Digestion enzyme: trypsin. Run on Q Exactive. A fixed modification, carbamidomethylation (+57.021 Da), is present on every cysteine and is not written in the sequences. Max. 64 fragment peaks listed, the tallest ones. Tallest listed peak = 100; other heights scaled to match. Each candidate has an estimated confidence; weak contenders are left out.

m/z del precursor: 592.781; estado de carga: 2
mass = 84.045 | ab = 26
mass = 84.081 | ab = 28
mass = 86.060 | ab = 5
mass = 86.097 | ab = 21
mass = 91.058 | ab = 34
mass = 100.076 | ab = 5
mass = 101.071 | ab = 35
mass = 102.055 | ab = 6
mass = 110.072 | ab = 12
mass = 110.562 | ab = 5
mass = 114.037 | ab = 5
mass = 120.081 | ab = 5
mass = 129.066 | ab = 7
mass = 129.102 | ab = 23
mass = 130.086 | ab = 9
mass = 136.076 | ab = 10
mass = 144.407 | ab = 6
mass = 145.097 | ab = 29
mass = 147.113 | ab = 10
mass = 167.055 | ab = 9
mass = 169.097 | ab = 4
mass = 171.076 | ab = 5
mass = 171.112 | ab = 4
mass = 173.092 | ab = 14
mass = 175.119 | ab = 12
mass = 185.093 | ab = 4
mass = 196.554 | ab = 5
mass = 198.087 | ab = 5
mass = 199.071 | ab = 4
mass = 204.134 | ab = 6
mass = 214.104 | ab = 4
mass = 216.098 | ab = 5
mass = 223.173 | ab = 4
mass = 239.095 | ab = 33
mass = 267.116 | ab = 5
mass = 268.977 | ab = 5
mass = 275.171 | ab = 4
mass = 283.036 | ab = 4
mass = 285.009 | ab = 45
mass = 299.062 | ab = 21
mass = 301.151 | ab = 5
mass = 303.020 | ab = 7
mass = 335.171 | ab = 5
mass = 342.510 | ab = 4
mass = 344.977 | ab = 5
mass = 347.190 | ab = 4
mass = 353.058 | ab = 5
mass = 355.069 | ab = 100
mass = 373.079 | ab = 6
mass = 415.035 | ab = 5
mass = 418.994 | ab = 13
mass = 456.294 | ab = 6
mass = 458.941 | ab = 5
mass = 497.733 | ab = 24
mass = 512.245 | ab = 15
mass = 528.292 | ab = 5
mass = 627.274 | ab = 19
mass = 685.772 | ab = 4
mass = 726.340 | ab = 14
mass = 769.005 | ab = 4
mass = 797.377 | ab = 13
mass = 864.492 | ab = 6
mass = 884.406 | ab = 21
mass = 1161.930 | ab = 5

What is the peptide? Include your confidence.
TAQSAVDSSYR (99%)

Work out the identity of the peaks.
* 84.05 = Imm-Q-NH3
* 101.07 = Imm-Q
* 136.08 = Imm-Y
* 145.10 = a2+
* 173.09 = b2+
* 175.12 = y1+
* 301.15 = b3+
* 497.73 = y9-H2O++
* 512.25 = y4+
* 627.27 = y5+
* 726.34 = y6+
* 797.38 = y7+
* 884.41 = y8+

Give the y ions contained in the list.
y1, y4, y5, y6, y7 and y8.

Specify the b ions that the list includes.
b2 and b3.

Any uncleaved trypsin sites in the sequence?
No site was missed.